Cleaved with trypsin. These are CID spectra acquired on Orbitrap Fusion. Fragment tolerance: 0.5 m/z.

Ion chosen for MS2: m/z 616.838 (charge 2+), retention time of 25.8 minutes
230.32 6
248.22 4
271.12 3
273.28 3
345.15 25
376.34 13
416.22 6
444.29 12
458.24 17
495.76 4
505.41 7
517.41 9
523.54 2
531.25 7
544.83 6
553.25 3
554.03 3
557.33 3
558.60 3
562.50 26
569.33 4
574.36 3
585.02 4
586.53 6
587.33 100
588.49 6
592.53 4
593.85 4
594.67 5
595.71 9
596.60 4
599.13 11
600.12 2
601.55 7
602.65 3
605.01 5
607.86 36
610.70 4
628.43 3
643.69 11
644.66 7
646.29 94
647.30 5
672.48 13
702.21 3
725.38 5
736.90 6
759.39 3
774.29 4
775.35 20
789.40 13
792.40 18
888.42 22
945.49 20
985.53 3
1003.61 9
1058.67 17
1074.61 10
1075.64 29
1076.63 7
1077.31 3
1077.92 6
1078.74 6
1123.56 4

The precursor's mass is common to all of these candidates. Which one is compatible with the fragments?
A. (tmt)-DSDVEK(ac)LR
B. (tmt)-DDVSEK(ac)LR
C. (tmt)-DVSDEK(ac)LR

Result: C, (tmt)-DVSDEK(ac)LR. Per candidate, the matched b and y ions number 9 for A, 9 for B and 12 for C.

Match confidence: very high, 99%
Fragment annotation: [(587.33, "y4"), (646.29, "b4"), (607.86, "parent-H2O(2+)"), (345.15, "b1"), (888.42, "y7"), (775.35, "b5"), (945.49, "b6"), (458.24, "y3"), (1058.67, "b7"), (789.40, "y6"), (444.29, "b2"), (531.25, "b3"), (416.22, "a2"), (588.49, "y4 iso1"), (647.30, "b4 iso1"), (569.33, "y4-H2O"), (271.12, "y2-NH3")]